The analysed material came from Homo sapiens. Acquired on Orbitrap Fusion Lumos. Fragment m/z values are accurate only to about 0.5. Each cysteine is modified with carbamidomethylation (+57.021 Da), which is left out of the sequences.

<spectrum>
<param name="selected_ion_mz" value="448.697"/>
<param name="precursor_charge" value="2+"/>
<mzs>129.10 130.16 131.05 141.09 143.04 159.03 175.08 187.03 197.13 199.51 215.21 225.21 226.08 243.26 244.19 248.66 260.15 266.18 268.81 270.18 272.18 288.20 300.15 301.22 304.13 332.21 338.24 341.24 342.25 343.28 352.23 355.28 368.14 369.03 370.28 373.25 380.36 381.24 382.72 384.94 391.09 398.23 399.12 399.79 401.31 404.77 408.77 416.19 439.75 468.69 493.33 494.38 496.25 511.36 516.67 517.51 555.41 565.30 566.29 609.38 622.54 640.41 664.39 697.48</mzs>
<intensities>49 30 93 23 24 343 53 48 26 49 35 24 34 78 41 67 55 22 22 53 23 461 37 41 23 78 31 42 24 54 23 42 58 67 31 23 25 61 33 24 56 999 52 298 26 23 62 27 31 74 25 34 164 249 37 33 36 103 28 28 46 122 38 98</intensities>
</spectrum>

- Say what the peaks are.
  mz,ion
175.08,y1 +R
399.12,y3 +GS[+79.9663]
496.25,y4 +P
159.03,b2 +TG
288.20,b3 +E
301.22,y3-H3PO4
511.36,y5-H3PO4
640.41,y6-H3PO4
697.48,y7-H3PO4
141.09,b2-H2O
270.18,b3-H2O
131.05,a2
260.15,a3
398.23,y4-H3PO4 or y7 2+
399.79,precursor-H3PO4 2+

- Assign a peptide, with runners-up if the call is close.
  TGELPGS[+79.9663]R
Confidence: confident
Close rivals: nothing close

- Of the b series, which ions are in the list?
  b2 and b3.